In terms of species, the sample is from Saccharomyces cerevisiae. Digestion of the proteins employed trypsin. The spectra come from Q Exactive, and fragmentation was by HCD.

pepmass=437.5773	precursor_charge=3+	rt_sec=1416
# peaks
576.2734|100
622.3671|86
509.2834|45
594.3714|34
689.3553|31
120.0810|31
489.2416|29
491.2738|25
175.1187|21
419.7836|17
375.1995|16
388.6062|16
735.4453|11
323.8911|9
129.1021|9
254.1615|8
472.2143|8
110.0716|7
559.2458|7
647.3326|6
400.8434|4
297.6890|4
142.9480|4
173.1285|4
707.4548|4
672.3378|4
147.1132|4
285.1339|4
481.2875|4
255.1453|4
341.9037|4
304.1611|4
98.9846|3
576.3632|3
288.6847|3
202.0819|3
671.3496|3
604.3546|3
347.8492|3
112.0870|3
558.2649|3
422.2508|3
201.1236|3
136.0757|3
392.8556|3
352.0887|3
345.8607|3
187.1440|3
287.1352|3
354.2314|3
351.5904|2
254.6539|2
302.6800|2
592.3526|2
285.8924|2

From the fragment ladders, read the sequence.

A precursor at m/z 437.5773 with charge 3+ means a neutral mass of 1309.710 Da.

y series | from C-terminus | start H2O + H+ (19.018):
y1 175.1187: +156.1009 = R
y2 304.1611: +129.0424 = E
y3 375.1995: +71.0384 = A
y4 489.2416: +114.0421 = N
y5 576.2734: +87.0318 = S
y6 689.3553: +113.0819 = L/I
Last y -> MH+ (whole peptide): 621.36 = residues left unassigned

b series, N-terminal residue first, counted from a proton (1.007):
b2 254.1615: +253.1542 = a gap consistent with P + R
b4 422.2508: +168.0893 = a gap consistent with A + P
b5 509.2834: +87.0326 = S
b6 622.3671: +113.0837 = L/I
b7 735.4453: +113.0782 = L/I

Combined: [253.1542 Da][168.0893 Da]SLLSNAER. These steps give only the mass of each gap. Mass does not tell L from I, so L stands for either.

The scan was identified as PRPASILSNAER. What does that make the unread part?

The gap of 253.1542 is PR, calculated 253.154.
The gap of 168.0893 is PA, calculated 168.090.
The peptide's calculated mass is 1309.710 Da.

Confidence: confident
Explained peaks: y5 (576.2734), b6 (622.3671), b5 (509.2834), a6 (594.3714), y6 (689.3553), y4 (489.2416), b5-H2O (491.2738), y1 (175.1187), y3 (375.1995), b7 (735.4453), b2 (254.1615), y4-NH3 (472.2143), y5-NH3 (559.2458), SI-CO internal (173.1285), a7 (707.4548), y6-NH3 (672.3378), a5 (481.2875), b5^2 (255.1453), y2 (304.1611), SN internal (202.0819), y6-H2O (671.3496), b6-H2O (604.3546), R-NH3 immonium (112.0870), y5-H2O (558.2649), b4 (422.2508), SI internal (201.1236), y2-NH3 (287.1352), b6-H2O^2 (302.6800)